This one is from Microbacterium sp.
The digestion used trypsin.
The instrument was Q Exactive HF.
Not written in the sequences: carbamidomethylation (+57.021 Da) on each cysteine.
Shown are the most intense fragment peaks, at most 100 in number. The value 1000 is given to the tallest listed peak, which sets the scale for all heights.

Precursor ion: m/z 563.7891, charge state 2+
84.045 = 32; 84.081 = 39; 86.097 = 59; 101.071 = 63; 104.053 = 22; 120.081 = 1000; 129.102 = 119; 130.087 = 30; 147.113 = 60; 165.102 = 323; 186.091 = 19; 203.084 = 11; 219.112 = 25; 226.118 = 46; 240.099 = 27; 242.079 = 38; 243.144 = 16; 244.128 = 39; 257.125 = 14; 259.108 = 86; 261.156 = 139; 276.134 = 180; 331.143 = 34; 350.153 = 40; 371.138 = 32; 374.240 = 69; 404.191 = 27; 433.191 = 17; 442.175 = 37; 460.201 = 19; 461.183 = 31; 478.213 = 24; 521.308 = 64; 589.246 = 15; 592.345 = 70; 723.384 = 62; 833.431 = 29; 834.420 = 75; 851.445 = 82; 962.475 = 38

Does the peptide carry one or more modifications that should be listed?
Nope.

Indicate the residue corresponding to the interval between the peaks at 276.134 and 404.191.
Taking the difference yields 128.057, in agreement with glutamine (Q), residue mass 128.059.

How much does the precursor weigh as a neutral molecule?
1125.564 Da, calculated as (m/z − 1.00728) × 2.

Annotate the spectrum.
84.045 [Q-NH3 immonium], 84.081 [K-NH3 immonium], 86.097 [L/I immonium], 101.071 [Q immonium], 104.053 [M immonium], 120.081 [F immonium], 129.102 [y1-H2O], 130.087 [y1-NH3], 147.113 [y1], 203.084 [int(MA)], 219.112 [int(AF)], 243.144 [y2-H2O], 244.128 [y2-NH3], 257.125 [int(QQ)], 259.108 [b2-NH3], 261.156 [y2], 276.134 [b2], 331.143 [int(QMA)], 350.153 [int(MAF)], 374.240 [y3], 404.191 [b3], 478.213 [int(QMAF)], 521.308 [y4], 589.246 [b5-NH3], 592.345 [y5], 723.384 [y6], 834.420 [y7-NH3], 851.445 [y7], 962.475 [y8-NH3]

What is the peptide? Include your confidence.
FQQMAFLNK
Estimated probability: 99%

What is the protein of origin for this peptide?
DNA gyrase subunit B (gyrB, A0A4Y3QPB6, Microbacterium testaceum), residues 211 to 219; the same sequence is also encoded elsewhere (other genes: 1).

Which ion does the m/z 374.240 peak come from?
The peak at m/z 374.240 comes from y3, that is, the last 3 residues (LNK), charge 1+.